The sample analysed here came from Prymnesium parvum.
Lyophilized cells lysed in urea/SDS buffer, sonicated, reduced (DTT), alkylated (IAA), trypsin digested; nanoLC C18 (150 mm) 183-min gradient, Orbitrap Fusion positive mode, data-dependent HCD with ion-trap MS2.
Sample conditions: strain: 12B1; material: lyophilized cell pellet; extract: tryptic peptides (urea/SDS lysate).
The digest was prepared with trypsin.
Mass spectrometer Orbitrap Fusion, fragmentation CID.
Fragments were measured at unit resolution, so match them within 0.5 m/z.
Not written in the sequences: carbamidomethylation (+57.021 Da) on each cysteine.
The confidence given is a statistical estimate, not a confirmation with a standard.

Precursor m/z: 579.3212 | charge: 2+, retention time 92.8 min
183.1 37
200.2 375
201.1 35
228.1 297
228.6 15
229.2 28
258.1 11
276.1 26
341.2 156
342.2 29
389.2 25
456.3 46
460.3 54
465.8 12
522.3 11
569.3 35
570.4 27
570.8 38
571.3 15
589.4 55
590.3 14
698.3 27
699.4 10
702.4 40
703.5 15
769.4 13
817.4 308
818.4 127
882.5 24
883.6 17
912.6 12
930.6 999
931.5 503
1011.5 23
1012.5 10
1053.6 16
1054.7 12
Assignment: NIIDLEALEK (0.99)
Modifications: none; Elemental formula: C51H88N12O18; Calculated monoisotopic mass: 1156.6340 Da; Mass error: -5.3 ppm; Intensity explained: 91%; Cleavages seen: 8 of 9; Organism: Prymnesium parvum; Precursor neutral mass: 1156.628 Da
Interpreted peaks:
| m/z | ion |
|---|---|
| 200.2 | a2 |
| 228.1 | b2 |
| 276.1 | y2 |
| 341.2 | b3 |
| 389.2 | y3 |
| 456.3 | b4 |
| 460.3 | y4 |
| 569.3 | b5 |
| 589.4 | y5 |
| 590.3 | y5+i |
| 698.3 | b6 |
| 699.4 | b6+i |
| 702.4 | y6 |
| 703.5 | y6+i |
| 769.4 | b7 |
| 817.4 | y7 |
| 818.4 | y7+i |
| 882.5 | b8 |
| 883.6 | b8+i |
| 930.6 | y8 |
| 931.5 | y8+i |
| 1011.5 | b9 |
| 1012.5 | b9+i |